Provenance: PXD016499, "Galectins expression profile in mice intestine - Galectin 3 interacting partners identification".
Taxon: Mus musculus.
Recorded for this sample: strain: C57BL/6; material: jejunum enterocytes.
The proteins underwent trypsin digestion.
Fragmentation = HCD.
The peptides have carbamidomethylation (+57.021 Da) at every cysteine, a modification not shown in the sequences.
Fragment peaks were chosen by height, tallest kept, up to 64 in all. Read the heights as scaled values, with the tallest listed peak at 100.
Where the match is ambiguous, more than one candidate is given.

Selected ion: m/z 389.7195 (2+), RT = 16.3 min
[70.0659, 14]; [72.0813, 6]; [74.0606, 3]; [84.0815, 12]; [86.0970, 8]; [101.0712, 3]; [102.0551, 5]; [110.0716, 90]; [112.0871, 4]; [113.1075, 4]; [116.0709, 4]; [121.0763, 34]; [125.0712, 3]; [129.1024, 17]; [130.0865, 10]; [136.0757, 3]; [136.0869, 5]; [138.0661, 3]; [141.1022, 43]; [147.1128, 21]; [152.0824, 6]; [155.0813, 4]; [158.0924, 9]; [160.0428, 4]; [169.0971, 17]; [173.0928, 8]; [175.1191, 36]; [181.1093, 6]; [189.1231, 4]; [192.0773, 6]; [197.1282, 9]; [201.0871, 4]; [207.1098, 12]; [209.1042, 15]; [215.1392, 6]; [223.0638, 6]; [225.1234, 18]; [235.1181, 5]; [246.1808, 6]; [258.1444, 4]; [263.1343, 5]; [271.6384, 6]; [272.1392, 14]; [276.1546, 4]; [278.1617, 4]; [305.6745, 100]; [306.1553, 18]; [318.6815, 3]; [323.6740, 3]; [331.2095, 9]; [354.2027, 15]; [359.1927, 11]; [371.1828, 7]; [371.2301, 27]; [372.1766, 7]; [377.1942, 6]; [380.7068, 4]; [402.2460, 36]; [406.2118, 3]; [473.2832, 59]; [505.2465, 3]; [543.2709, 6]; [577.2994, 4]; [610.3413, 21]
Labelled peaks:
  175.1191 y1
  331.2095 y3
  402.2460 y4
  473.2832 y5
  610.3413 y6
  305.6745 y6^2
  169.0971 b2
  306.1553 b3
  377.1942 b4
  505.2465 b6
  158.0924 y1-NH3
  70.0659 a1
  141.1022 a2
  278.1617 a3
  181.1093 internal AH-CO
  209.1042 internal AH
  72.0813 imm V
  110.0716 imm H
  112.0871 imm R-NH3
Call: [Delta:H(2)C(2)]-AAHAAGVR
Match confidence: fair
Observed mass: 777.424 Da